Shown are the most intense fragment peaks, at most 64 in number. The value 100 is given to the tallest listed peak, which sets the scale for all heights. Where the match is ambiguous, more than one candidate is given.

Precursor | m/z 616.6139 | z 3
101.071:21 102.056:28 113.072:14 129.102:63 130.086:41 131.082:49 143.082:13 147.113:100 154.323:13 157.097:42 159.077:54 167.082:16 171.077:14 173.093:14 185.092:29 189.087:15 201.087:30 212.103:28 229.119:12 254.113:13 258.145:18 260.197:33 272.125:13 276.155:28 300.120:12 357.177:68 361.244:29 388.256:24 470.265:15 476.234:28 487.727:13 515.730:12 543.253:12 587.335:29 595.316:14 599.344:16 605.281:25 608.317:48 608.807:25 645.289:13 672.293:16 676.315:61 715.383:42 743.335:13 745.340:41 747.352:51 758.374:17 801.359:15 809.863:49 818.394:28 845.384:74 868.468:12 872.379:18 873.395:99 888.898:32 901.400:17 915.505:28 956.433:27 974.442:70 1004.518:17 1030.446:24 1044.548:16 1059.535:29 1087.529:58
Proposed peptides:
- ASAEAREGEEAAAEAEEK	0.99
Molecular formula: C73H118N22O34; Calculated mass: 1846.8181 Da; Mass error: +1.0 ppm; Matched intensity: 46%; Bonds covered: 12 of 17; From protein: Protein flightless-1 homolog (Flii, Q9JJ28); Residues: 959-976; Species: Mus musculus; Order taken from the database: A5-E9, A15-E16
Peak identities: 147.113 y1+, 276.155 y2+, 476.234 y4+, 605.281 y5+, 676.315 y6+, 747.352 y7+, 818.394 y8+, 745.340 y14++, 809.863 y15++, 845.384 y16++, 888.898 y17++, 159.077 b2+, 901.400 b9+, 1030.446 b10+, 515.730 b10++, 129.102 y1-H2O+, 130.086 y1-NH3+, 258.145 y2-H2O+, 801.359 y8-NH3+, 212.103 b3-H2O+, 131.082 a2+, 254.113 int(AEA-H2O), 272.125 int(AEA), 102.056 imm. E

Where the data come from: organism=Mus musculus. Experimental condition: strain: C57BL/10J; extract: SDS lysate, MED FASP LysC and trypsin digest. The protease here was trypsin. Spectra from Q Exactive HF, fragmentation method HCD.